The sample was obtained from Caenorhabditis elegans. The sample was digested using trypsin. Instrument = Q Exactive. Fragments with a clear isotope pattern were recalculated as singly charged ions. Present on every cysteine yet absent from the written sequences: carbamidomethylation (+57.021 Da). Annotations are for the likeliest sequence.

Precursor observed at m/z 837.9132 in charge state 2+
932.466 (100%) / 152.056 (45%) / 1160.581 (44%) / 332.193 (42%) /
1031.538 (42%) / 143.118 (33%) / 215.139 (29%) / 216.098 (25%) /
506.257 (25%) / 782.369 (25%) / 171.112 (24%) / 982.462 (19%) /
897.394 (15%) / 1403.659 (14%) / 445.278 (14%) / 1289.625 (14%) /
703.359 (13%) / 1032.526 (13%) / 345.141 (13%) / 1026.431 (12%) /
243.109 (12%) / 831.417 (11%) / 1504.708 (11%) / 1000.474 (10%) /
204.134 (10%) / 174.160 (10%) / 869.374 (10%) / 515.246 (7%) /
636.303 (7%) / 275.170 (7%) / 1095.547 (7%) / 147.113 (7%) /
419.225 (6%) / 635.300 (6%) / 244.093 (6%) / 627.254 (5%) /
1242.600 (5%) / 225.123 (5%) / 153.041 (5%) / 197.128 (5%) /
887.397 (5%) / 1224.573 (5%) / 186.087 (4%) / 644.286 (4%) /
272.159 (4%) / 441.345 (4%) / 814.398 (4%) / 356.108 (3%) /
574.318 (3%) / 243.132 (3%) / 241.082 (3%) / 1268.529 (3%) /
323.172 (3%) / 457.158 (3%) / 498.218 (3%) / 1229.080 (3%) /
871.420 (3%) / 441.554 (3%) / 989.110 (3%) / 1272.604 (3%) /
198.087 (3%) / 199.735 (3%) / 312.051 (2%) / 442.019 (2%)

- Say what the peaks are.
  {"143.118": "a2", "147.113": "y1", "171.112": "b2", "186.087": "int GGA", "198.087": "int TN-18", "215.139": "int EL-28", "216.098": "int TN", "225.123": "int EL-18", "243.132": "int EL", "244.093": "int NE", "272.159": "b3", "275.170": "y3", "332.193": "y4", "345.141": "int TNE", "445.278": "y5", "498.218": "b5-17", "515.246": "b5", "574.318": "y6", "627.254": "b6-17", "636.303": "y12-18^2", "644.286": "b6", "703.359": "y7", "814.398": "y8-17", "831.417": "y8", "932.466": "y9", "1031.538": "y10", "1160.581": "y11", "1272.604": "y12-17", "1289.625": "y12", "1403.659": "y13", "1504.708": "y14"}

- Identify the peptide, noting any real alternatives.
  AVTNEEVTQEELGGAK
Assignment confidence: very high

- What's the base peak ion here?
  The peak at m/z 932.466 comes from y9, that is, the last 9 residues (TQEELGGAK), charge 1+.

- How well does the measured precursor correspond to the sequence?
  Calculated m/z 837.9127 implies an error of +0.6 ppm.